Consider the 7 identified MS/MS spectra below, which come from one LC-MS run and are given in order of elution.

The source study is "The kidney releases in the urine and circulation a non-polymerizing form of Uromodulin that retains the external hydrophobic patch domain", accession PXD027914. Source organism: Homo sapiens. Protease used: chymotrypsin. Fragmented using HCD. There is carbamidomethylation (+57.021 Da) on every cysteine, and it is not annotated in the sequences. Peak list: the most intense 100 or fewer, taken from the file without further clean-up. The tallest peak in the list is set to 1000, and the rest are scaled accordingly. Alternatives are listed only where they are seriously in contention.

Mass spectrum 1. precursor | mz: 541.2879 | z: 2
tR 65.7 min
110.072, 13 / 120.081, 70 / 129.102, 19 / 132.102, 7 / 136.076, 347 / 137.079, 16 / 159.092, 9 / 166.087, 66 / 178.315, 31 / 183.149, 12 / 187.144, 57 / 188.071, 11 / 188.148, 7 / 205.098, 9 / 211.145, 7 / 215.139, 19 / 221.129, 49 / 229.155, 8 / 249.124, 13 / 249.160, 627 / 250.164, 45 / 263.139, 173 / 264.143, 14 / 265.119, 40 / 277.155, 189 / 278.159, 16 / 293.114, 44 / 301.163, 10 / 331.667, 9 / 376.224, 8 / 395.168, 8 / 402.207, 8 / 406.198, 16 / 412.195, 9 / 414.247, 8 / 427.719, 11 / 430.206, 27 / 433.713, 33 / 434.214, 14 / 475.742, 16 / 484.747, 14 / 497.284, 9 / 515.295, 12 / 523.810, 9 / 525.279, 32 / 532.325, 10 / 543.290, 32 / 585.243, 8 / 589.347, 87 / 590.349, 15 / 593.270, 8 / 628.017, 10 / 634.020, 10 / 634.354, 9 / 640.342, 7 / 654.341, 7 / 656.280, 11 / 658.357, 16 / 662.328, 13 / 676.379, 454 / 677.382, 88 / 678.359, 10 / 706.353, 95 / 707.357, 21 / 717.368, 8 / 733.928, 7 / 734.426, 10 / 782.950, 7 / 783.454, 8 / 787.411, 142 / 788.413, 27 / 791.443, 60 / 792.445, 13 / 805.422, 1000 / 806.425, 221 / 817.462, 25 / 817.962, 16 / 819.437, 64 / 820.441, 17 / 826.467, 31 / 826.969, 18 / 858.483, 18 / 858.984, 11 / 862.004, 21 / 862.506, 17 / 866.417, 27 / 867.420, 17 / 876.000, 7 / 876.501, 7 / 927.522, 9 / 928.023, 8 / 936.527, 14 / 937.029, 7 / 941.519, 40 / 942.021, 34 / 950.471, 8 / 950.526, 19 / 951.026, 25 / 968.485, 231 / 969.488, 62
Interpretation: LYESGRIPF
Probability correct: 0.99
Protein match: Sushi domain-containing protein 2 (SUSD2, Q9UGT4); Protein positions: 120-128; Species: Homo sapiens; Stretches of unproven order: none
Annotation: y1 at 166.087; y2 at 263.139; y3 at 376.224; y4 at 532.325; y5 at 589.347; y6 at 676.379; y7 at 805.422; y8 at 968.485; y8²⁺ at 484.747; b2 at 277.155; b3 at 406.198; b6 at 706.353; b7 at 819.437; y4-NH3 at 515.295; y7-H2O at 787.411; y8-H2O at 950.471; y8-H2O²⁺ at 475.742; a2 at 249.160; a6 at 678.359; a7 at 791.443; internal-IP-CO at 183.149; internal-IP at 211.145; internal-YE-CO at 265.119; internal-YE at 293.114; internal-SGR at 301.163; internal-SGRI at 414.247; internal-ESGR at 430.206; F immonium at 120.081; Y immonium at 136.076; Y immonium isotope at 137.079; a2 isotope at 250.164; y2 isotope at 264.143; b2 isotope at 278.159; y5 isotope at 590.349; y6 isotope at 677.382; b6 isotope at 707.357; y7-H2O isotope at 788.413; a7 isotope at 792.445; y7 isotope at 806.425; b7 isotope at 820.441; y8 isotope at 969.488

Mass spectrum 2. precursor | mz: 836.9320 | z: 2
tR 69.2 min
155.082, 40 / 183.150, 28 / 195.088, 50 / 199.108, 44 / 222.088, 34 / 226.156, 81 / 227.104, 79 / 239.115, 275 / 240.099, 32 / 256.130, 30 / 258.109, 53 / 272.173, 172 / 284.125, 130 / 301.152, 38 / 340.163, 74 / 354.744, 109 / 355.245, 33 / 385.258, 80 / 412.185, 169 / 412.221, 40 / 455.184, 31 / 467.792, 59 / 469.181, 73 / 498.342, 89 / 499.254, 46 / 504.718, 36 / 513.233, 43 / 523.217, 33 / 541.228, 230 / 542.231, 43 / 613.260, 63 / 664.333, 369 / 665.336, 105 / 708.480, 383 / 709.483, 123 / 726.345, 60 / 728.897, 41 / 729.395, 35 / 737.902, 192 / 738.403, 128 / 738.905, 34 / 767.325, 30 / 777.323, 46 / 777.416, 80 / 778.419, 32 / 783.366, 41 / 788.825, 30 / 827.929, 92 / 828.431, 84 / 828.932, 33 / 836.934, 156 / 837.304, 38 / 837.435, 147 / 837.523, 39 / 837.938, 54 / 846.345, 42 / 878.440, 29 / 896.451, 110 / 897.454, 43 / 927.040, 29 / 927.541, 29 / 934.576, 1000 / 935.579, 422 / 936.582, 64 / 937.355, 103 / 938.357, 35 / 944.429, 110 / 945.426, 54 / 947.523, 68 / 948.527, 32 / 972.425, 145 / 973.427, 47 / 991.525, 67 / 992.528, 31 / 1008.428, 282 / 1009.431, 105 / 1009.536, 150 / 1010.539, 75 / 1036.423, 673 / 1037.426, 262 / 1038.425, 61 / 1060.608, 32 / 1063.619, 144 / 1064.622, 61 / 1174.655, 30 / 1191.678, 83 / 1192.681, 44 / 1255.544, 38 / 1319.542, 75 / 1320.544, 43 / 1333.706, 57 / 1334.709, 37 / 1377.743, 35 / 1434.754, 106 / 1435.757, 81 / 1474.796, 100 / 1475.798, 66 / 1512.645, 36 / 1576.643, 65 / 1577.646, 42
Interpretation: THTSGEIGLLPKADSF
Probability correct: 0.99
Protein match: FRAS1-related extracellular matrix protein 2 (FREM2, Q5SZK8); Protein positions: 1017-1032; Species: Homo sapiens; Stretches of unproven order: T1-H2, S4-E6, P11-F16
Annotation: y6 at 664.333; y7 at 777.416; y9 at 947.523; y10 at 1060.608; y13 at 1333.706; y14 at 1434.754; b2 at 239.115; b3 at 340.163; b6 at 613.260; b7 at 726.345; b8 at 783.366; b9 at 896.451; b10 at 1009.536; b9-H2O at 878.440; b10-H2O at 991.525; precursor-H2O²⁺ at 827.929; precursor²⁺ at 836.934; internal-PKAD at 412.221; internal-PKADS at 499.254; y6 isotope at 665.336; y7 isotope at 778.419; precursor-H2O²⁺ isotope at 828.431; precursor-H2O²⁺ 2nd isotope at 828.932; precursor²⁺ isotope at 837.435; precursor²⁺ 2nd isotope at 837.938; b9 isotope at 897.454; y9 isotope at 948.527; b10-H2O isotope at 992.528; b10 isotope at 1010.539; y13 isotope at 1334.709; y14 isotope at 1435.757

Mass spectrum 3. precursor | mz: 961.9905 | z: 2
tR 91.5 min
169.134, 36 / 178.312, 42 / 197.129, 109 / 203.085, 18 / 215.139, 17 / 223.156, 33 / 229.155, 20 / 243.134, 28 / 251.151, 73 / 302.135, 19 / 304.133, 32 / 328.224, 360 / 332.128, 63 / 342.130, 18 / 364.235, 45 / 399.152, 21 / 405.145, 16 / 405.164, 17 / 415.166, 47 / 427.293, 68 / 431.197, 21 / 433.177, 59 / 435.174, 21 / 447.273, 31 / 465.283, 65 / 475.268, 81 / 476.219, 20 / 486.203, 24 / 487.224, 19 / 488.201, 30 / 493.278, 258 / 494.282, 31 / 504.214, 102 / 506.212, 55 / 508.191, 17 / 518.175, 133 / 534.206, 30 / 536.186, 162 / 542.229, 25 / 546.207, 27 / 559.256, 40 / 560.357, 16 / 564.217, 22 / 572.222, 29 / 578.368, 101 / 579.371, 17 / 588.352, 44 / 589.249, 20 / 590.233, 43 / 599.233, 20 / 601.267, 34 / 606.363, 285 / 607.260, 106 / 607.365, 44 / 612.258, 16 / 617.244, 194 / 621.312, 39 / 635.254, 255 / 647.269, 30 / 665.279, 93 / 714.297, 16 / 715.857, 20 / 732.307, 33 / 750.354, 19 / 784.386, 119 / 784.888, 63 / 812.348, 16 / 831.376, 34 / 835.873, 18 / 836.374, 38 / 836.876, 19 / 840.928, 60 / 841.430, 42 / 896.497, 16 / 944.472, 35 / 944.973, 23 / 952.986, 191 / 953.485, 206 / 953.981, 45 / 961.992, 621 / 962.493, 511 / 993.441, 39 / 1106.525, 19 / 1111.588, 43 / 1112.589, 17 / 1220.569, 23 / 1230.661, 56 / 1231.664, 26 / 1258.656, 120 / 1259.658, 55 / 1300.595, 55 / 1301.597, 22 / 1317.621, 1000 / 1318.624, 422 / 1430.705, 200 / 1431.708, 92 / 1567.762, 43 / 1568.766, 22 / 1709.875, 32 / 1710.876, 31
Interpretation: EILHLPNLNEEQRNGF
Probability correct: 0.99
Protein match: Immunoglobulin G-binding protein A (spa, P38507); Protein positions: 226-241; Species: Staphylococcus aureus; Stretches of unproven order: E1-I2, N9-E10, Q12-F16
Annotation: y5 at 621.312; y6 at 750.354; y8 at 993.441; y9 at 1106.525; y10 at 1220.569; y11 at 1317.621; y13 at 1567.762; y13²⁺ at 784.386; y14²⁺ at 840.928; b2 at 243.134; b4 at 493.278; b5 at 606.363; y11-NH3 at 1300.595; b4-H2O at 475.268; b5-H2O at 588.352; a2 at 215.139; a3 at 328.224; a4 at 465.283; a5 at 578.368; precursor-H2O²⁺ at 952.986; precursor²⁺ at 961.992; internal-LH-CO at 223.156; internal-LH at 251.151; internal-ILH at 364.235; b4 isotope at 494.282; a5 isotope at 579.371; b5 isotope at 607.365; y13²⁺ isotope at 784.888; y14²⁺ isotope at 841.430; precursor-H2O²⁺ isotope at 953.485; precursor-H2O²⁺ 2nd isotope at 953.981; precursor²⁺ isotope at 962.493; y11-NH3 isotope at 1301.597; y11 isotope at 1318.624; y13 isotope at 1568.766

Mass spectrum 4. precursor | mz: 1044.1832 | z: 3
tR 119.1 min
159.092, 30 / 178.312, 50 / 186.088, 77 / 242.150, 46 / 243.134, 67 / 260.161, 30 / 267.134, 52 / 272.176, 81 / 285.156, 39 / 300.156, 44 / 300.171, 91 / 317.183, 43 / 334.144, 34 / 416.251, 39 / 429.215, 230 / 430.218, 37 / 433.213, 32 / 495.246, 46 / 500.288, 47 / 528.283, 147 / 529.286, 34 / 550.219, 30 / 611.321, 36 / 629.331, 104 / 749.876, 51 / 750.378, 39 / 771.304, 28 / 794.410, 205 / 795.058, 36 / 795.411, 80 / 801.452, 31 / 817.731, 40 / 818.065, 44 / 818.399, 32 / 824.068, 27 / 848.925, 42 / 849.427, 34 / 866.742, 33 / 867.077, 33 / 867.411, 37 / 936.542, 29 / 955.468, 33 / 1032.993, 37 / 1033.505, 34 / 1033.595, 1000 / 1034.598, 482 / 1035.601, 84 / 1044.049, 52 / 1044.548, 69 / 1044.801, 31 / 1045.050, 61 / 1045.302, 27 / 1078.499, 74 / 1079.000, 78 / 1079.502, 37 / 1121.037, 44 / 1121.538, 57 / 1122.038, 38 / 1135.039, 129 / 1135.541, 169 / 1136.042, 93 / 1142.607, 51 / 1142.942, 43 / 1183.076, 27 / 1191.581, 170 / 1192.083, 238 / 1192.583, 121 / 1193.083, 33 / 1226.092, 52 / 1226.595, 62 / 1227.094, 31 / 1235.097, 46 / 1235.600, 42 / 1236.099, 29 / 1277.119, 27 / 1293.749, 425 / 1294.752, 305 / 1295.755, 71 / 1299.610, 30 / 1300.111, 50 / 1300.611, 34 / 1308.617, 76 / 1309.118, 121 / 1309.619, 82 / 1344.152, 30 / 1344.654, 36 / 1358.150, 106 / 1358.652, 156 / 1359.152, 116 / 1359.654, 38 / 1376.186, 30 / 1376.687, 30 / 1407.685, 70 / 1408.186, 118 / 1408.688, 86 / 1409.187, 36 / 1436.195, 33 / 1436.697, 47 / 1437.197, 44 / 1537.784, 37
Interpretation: (pyro)-QKIQHSITAQDHQPTPDSCIISM(ox)VVGQL
Probability correct: 0.99
Protein match: Nuclear transport factor 2 (NUTF2, P61970); Protein positions: 62-89; Species: Homo sapiens; Stretches of unproven order: Q1-Q13, P14-T15, P16-C19, Q27-L28
Annotation: y2 at 260.161; y3 at 317.183; y4 at 416.251; b13²⁺ at 749.876; b15²⁺ at 848.925; b19²⁺ at 1078.499; b20²⁺ at 1135.039; b21²⁺ at 1191.581; b22²⁺ at 1235.097; b23²⁺ at 1308.617; b24²⁺ at 1358.150; b25²⁺ at 1407.685; b26²⁺ at 1436.195; y2-H2O at 242.150; y2-NH3 at 243.134; y3-NH3 at 300.156; b21-NH3²⁺ at 1183.076; b22-H2O²⁺ at 1226.092; b23-H2O²⁺ at 1299.610; internal-VGQ at 285.156; internal-SM(ox)V at 334.144; internal-SM(ox)VV at 433.213; b13²⁺ isotope at 750.378; b15²⁺ isotope at 849.427; b19²⁺ isotope at 1079.000; b19²⁺ 2nd isotope at 1079.502; b20²⁺ isotope at 1135.541; b20²⁺ 2nd isotope at 1136.042; b21²⁺ isotope at 1192.083; b21²⁺ 2nd isotope at 1192.583; b21²⁺ 3rd isotope at 1193.083; b22-H2O²⁺ isotope at 1226.595; b22-H2O²⁺ 2nd isotope at 1227.094; b22²⁺ isotope at 1235.600; b22²⁺ 2nd isotope at 1236.099; b23-H2O²⁺ isotope at 1300.111; b23-H2O²⁺ 2nd isotope at 1300.611; b23²⁺ isotope at 1309.118; b23²⁺ 2nd isotope at 1309.619; b24²⁺ isotope at 1358.652; b24²⁺ 2nd isotope at 1359.152; b24²⁺ 3rd isotope at 1359.654; b25²⁺ isotope at 1408.186; b25²⁺ 2nd isotope at 1408.688; b25²⁺ 3rd isotope at 1409.187; b26²⁺ isotope at 1436.697; b26²⁺ 2nd isotope at 1437.197

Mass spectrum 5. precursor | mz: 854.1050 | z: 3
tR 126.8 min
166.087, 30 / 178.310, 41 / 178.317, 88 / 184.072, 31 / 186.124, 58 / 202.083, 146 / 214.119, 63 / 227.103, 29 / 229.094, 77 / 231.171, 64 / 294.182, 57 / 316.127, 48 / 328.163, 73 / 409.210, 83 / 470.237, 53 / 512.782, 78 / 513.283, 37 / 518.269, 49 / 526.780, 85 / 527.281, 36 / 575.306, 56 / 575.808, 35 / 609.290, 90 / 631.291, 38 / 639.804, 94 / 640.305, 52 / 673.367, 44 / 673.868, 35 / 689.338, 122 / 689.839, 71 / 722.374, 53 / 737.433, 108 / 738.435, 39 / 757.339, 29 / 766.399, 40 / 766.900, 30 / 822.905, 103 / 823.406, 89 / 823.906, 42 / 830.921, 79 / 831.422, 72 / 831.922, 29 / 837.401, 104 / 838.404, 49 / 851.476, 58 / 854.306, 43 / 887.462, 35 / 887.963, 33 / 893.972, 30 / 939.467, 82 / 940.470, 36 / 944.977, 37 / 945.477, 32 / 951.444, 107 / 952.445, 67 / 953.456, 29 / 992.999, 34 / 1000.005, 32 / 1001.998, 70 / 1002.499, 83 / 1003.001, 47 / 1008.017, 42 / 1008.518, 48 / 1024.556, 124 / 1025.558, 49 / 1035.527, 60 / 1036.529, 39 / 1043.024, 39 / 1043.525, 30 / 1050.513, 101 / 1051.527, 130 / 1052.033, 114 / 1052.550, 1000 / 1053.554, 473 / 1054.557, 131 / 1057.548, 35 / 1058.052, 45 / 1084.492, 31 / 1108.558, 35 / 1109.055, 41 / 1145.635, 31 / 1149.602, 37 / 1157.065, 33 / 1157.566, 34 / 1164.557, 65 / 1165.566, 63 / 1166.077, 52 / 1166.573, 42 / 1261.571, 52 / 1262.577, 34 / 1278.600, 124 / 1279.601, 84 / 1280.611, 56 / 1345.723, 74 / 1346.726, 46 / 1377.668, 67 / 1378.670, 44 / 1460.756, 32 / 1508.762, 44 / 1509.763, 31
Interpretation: NSNPELRQLPPVDAELDNVNNVL
Probability correct: 0.99
Protein match: Prominin-1 (PROM1, O43490); Protein positions: 327-349; Species: Homo sapiens; Stretches of unproven order: N1-S2, P4-Q8, P11-V12, V22-L23
Annotation: y2 at 231.171; y14 at 1508.762; b2 at 202.083; b3 at 316.127; b8 at 939.467; b8²⁺ at 470.237; b9 at 1052.550; b9²⁺ at 526.780; b10 at 1149.602; b10²⁺ at 575.306; b12 at 1345.723; b12²⁺ at 673.367; b13 at 1460.756; b14²⁺ at 766.399; b15²⁺ at 830.921; b16²⁺ at 887.462; b17²⁺ at 944.977; b18²⁺ at 1001.998; b19²⁺ at 1051.527; b20²⁺ at 1108.558; b2-H2O at 184.072; b9-NH3 at 1035.527; b9-NH3²⁺ at 518.269; b13-NH3²⁺ at 722.374; b18-H2O²⁺ at 992.999; b19-NH3²⁺ at 1043.024; b21-NH3²⁺ at 1157.065; a9 at 1024.556; internal-NV-CO at 186.124; internal-NV at 214.119; internal-PE at 227.103; internal-NN at 229.094; internal-PPV at 294.182; internal-NVN at 328.163; internal-PPVD at 409.210; internal-PPVDAE at 609.290; internal-PELRQL at 737.433; b9²⁺ isotope at 527.281; b10²⁺ isotope at 575.808; b12²⁺ isotope at 673.868; internal-PELRQL isotope at 738.435; b14²⁺ isotope at 766.900; b15²⁺ isotope at 831.422; b15²⁺ 2nd isotope at 831.922; b16²⁺ isotope at 887.963; b8 isotope at 940.470; b17²⁺ isotope at 945.477; b18²⁺ isotope at 1002.499; b18²⁺ 2nd isotope at 1003.001; a9 isotope at 1025.558; b9-NH3 isotope at 1036.529; b19-NH3²⁺ isotope at 1043.525; b19²⁺ isotope at 1052.033; b9 isotope at 1053.554; b9 2nd isotope at 1054.557; b20²⁺ isotope at 1109.055; b21-NH3²⁺ isotope at 1157.566; b12 isotope at 1346.726; y14 isotope at 1509.763

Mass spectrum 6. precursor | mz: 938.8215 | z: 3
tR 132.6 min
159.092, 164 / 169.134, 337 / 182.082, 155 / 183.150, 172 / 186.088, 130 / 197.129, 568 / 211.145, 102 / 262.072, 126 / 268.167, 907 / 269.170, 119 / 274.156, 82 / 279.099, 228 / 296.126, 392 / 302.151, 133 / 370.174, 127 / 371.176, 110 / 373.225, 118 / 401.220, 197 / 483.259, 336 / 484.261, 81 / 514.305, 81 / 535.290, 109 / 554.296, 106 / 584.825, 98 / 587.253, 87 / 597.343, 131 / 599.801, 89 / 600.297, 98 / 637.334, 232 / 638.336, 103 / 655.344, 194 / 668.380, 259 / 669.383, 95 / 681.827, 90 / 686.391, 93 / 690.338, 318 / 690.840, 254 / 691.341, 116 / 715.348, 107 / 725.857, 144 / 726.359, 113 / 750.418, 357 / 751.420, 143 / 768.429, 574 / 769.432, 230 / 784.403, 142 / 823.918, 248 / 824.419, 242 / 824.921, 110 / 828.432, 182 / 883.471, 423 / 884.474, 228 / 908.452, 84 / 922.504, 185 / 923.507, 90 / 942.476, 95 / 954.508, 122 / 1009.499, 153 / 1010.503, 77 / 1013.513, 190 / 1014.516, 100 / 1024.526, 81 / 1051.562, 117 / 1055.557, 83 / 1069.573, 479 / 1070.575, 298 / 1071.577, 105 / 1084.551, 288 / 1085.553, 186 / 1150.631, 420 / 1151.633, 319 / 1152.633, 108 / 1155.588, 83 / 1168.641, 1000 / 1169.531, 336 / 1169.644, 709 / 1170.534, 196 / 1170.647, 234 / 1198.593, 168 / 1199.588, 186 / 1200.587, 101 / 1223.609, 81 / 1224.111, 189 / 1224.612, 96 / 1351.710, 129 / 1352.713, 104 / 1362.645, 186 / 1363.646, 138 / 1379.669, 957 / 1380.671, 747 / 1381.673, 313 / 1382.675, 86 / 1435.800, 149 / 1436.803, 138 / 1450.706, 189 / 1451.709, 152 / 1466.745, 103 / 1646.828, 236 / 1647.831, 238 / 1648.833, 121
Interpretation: LTAPGSQLPGFVPVAPICTDKINAANY
Probability correct: 0.99
Protein match: Putative protein-lysine deacylase ABHD14B (ABHD14B, Q96IU4); Protein positions: 121-147; Species: Homo sapiens; Stretches of unproven order: L1-Q7, P9-G10, P13-V14, P16-I17, D20-A25
Annotation: y1 at 182.082; y2 at 296.126; y8 at 908.452; y9 at 1009.499; y10 at 1169.531; y12 at 1379.669; y12²⁺ at 690.338; y13 at 1450.706; y13²⁺ at 725.857; y15 at 1646.828; y15²⁺ at 823.918; b7 at 655.344; b8 at 768.429; b10 at 922.504; b11 at 1069.573; b12 at 1168.641; b15 at 1435.800; y2-NH3 at 279.099; y12-NH3 at 1362.645; y12-NH3²⁺ at 681.827; b2-H2O at 197.129; b3-H2O at 268.167; b7-H2O at 637.334; b8-H2O at 750.418; b11-H2O at 1051.562; b12-H2O at 1150.631; internal-LP-CO at 183.150; internal-NA at 186.088; internal-LP at 211.145; internal-PGF at 302.151; internal-PGSQ at 370.174; internal-PIC at 371.176; internal-PGFV at 401.220; internal-PGSQL at 483.259; internal-PICTD at 587.253; internal-PGFVPV at 597.343; internal-PVAPIC at 638.336; internal-PICTDK at 715.348; b3-H2O isotope at 269.170; internal-PGSQL isotope at 484.261; y12²⁺ isotope at 690.840; y12²⁺ 2nd isotope at 691.341; y13²⁺ isotope at 726.359; b8-H2O isotope at 751.420; b8 isotope at 769.432; y15²⁺ isotope at 824.419; y15²⁺ 2nd isotope at 824.921; b10 isotope at 923.507; y9 isotope at 1010.503; b11 isotope at 1070.575; b11 2nd isotope at 1071.577; b12-H2O isotope at 1151.633; b12-H2O 2nd isotope at 1152.633; b12 isotope at 1169.644; y10 isotope at 1170.534; b12 2nd isotope at 1170.647; y12-NH3 isotope at 1363.646; y12 isotope at 1380.671; y12 2nd isotope at 1381.673; y12 3rd isotope at 1382.675; b15 isotope at 1436.803; y13 isotope at 1451.709; y15 isotope at 1647.831; y15 2nd isotope at 1648.833

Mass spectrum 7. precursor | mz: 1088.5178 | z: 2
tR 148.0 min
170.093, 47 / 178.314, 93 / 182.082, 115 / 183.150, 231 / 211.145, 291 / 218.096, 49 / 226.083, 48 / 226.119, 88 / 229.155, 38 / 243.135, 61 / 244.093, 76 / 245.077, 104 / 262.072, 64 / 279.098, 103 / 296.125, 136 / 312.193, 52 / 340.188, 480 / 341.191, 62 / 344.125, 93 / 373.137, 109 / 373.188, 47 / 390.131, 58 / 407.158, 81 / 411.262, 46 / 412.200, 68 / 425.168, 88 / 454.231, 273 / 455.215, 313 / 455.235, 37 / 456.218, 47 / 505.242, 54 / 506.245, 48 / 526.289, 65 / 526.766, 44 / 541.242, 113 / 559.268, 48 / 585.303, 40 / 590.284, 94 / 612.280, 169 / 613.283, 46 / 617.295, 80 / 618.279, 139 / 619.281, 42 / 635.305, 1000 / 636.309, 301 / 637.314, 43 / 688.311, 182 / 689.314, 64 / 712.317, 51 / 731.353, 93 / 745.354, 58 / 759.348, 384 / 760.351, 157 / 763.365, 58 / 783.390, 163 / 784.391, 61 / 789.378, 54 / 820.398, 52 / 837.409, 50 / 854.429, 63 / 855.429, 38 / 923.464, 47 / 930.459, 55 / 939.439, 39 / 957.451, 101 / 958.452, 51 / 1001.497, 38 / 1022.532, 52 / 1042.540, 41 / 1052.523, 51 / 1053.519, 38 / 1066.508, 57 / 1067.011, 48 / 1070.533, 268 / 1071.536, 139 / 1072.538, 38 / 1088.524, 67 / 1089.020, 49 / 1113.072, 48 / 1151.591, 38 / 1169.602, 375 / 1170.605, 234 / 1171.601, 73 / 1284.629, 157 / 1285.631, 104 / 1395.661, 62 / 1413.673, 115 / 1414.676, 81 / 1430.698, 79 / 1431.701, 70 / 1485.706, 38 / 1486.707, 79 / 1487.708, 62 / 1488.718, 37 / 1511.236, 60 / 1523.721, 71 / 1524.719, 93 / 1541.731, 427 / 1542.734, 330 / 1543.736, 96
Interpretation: FPQWEAPTLVDEQPLENY
Probability correct: 0.99
Stretches of unproven order: F1-Q3, P7-T8, P14-L15
Annotation: y1 at 182.082; y2 at 296.125; y3 at 425.168; y5 at 635.305; y6 at 763.365; b3 at 373.188; b4 at 559.268; b5 at 688.311; b6 at 759.348; b8 at 957.451; b9 at 1070.533; b10 at 1169.602; b11 at 1284.629; b12 at 1413.673; b13 at 1541.731; y2-NH3 at 279.098; y3-H2O at 407.158; y5-H2O at 617.295; y5-NH3 at 618.279; y6-H2O at 745.354; b8-H2O at 939.439; b9-H2O at 1052.523; b10-H2O at 1151.591; b12-H2O at 1395.661; b13-H2O at 1523.721; b13-NH3 at 1524.719; a6 at 731.353; a9 at 1042.540; precursor²⁺ at 1088.524; internal-PL-CO at 183.150; internal-PL at 211.145; internal-EN-H2O at 226.083; internal-PQ at 226.119; internal-LE at 243.135; internal-EN at 244.093; internal-DE at 245.077; internal-PTL at 312.193; internal-PLE at 340.188; internal-DEQ at 373.137; internal-PTLV at 411.262; internal-PQW at 412.200; internal-PLEN at 454.231; internal-PTLVD at 526.289; internal-PQWE at 541.242; internal-PQWEA at 612.280; internal-PLE isotope at 341.191; internal-PLEN isotope at 455.235; internal-PQWEA isotope at 613.283; y5-NH3 isotope at 619.281; y5 isotope at 636.309; y5 2nd isotope at 637.314; b5 isotope at 689.314; b6 isotope at 760.351; b8 isotope at 958.452; b9-H2O isotope at 1053.519; b9 isotope at 1071.536; b9 2nd isotope at 1072.538; precursor²⁺ isotope at 1089.020; b10 isotope at 1170.605; b10 2nd isotope at 1171.601; b11 isotope at 1285.631; b12 isotope at 1414.676; b13 isotope at 1542.734; b13 2nd isotope at 1543.736